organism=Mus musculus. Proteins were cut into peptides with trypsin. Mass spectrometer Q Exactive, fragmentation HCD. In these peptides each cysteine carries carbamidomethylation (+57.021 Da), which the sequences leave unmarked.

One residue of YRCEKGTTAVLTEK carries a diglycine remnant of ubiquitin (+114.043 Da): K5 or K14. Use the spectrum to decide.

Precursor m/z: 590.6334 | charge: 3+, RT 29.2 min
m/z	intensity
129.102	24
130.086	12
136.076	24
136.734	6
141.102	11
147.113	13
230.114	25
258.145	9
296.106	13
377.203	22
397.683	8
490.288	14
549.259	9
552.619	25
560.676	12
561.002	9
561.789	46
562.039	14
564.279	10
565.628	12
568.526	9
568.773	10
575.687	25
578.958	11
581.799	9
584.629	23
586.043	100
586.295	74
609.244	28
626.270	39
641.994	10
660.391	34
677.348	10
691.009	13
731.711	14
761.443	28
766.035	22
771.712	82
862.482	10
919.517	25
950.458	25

It is K5, and not K14, that fits y6 at 660.391, y7 at 761.443 and y9 at 919.517. The modification is on K5: YRCEK(gg)GTTAVLTEK.

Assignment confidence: 99%
Matched peaks: y6 at 660.391, b4 at 609.244, y7 at 761.443, y9 at 919.517, y1-H2O at 129.102, Y immonium at 136.076, precursor-H2O+++ at 584.629, y3 at 377.203, y4 at 490.288, y1 at 147.113, y1-NH3 at 130.086, y8 at 862.482, y2-H2O at 258.145